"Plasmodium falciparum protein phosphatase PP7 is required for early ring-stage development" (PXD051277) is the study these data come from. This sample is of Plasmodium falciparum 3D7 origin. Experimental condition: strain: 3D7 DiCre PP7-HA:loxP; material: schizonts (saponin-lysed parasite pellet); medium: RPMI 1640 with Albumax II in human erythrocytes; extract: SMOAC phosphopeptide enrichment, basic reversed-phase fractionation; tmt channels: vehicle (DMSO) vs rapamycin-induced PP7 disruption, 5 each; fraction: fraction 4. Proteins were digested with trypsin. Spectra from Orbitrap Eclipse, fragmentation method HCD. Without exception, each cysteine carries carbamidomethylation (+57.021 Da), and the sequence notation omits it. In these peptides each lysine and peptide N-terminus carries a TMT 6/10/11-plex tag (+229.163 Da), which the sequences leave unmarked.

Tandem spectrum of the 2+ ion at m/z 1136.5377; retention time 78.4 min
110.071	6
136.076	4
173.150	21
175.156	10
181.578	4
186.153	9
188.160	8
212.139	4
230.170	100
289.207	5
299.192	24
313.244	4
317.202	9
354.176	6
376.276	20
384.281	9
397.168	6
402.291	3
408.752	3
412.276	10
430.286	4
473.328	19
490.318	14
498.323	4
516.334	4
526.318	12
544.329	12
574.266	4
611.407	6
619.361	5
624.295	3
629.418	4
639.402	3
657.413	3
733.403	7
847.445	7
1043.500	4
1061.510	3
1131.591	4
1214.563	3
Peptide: S(ph)INICEDGNINNENK
Certainty: 0.99
Other candidates: none found
Mods: phosphorylation on S1; Molecular formula: C84[13C]8H153N24[15N]2O36PS; Monoisotopic mass: 2271.0608 Da; Matched intensity: 51%; Bonds covered: 8 of 14; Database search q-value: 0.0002; Protein match: TFIIS N-terminal domain-containing protein (PF3D7_0905800, Q8I391); Position in protein: 157-171; Organism: Plasmodium falciparum; Stretches of unproven order: I2-N3, I4-D7, G8-I10
Matched peaks: {"230.170": "whole tag", "376.276": "y1", "397.168": "b1", "412.276": "b2-H3PO4", "490.318": "y2", "526.318": "b3-H3PO4", "619.361": "y3", "624.295": "b3", "639.402": "b4-H3PO4", "733.403": "y4", "847.445": "y5", "1043.500": "b7-H3PO4", "1131.591": "y8", "1214.563": "b9-H3PO4"}